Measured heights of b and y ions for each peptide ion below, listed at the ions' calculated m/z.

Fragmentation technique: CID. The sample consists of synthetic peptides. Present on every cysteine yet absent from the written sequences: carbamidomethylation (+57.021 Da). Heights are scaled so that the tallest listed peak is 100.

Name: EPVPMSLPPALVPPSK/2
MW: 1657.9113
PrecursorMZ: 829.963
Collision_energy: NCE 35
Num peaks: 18
326.171 2 b3
331.198 3 y3
404.750 6 y8^2
428.250 50 y4
453.276 1 y9^2
527.319 4 y5
640.403 1 y6
641.296 2 b6
667.381 44 y13^2
716.915 10 y14^2
754.380 8 b7
808.493 5 y8
905.545 100 y9
1018.630 10 y10
1019.523 7 b10
1105.662 13 y11
1231.676 13 b12
1333.755 17 y13

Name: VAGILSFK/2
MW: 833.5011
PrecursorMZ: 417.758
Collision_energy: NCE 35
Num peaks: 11
171.113 31 b2
228.134 3 b3
294.181 1 y2
341.218 9 b4
368.224 2 y7^2
381.213 7 y3
454.302 3 b5
494.297 26 y4
607.381 4 y5
664.403 100 y6
735.440 20 y7

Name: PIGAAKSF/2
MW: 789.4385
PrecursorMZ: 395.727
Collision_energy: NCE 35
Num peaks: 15
166.086 6 y1
211.144 28 b2
253.118 7 y2
268.166 3 b3
313.187 4 b7^2
339.203 5 b4
347.200 2 y7^2
381.213 4 y3
410.240 3 b5
452.250 5 y4
523.287 3 y5
538.335 9 b6
580.309 100 y6
625.367 2 b7
693.393 9 y7

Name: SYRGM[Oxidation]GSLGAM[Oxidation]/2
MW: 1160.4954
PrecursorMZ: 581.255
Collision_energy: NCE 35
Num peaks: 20
166.053 8 y1
237.090 13 y2
251.103 1 b2
294.112 28 y3
407.196 39 y4
456.207 3 y9^2
463.213 2 b9^2
464.225 6 b4
494.228 8 y5
498.732 10 b10^2
537.739 7 y10^2
551.249 18 y6
611.261 18 b5
668.282 12 b6
698.285 2 y7
755.306 51 y8
868.398 91 b8
911.407 11 y9
925.420 28 b9
996.457 100 b10

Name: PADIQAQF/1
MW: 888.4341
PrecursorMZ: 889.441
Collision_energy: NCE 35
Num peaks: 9
284.124 18 b3
294.145 2 y2
397.208 14 b4
493.241 18 y4
525.267 52 b5
596.304 66 b6
606.325 4 y5
721.352 1 y6
724.362 100 b7

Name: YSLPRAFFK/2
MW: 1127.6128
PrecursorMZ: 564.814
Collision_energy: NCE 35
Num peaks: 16
251.103 10 b2
294.181 13 y2
383.224 15 y6^2
439.766 50 y7^2
441.250 5 y3
483.282 25 y8^2
491.761 1 b8^2
512.287 5 y4
617.341 4 b5
668.388 4 y5
688.378 5 b6
765.441 100 y6
835.446 32 b7
878.525 18 y7
965.557 13 y8
982.515 48 b8

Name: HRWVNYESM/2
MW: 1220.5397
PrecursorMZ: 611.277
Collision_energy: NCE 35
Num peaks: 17
237.090 10 y2
294.167 12 b2
347.183 5 b5^2
366.133 2 y3
428.714 23 b6^2
480.247 4 b3
493.236 67 b7^2
529.196 12 y4
536.752 100 b8^2
579.315 71 b4
643.239 4 y5
693.358 17 b5
856.421 14 b6
928.387 5 y7
985.464 23 b7
1072.496 4 b8
1084.488 2 y8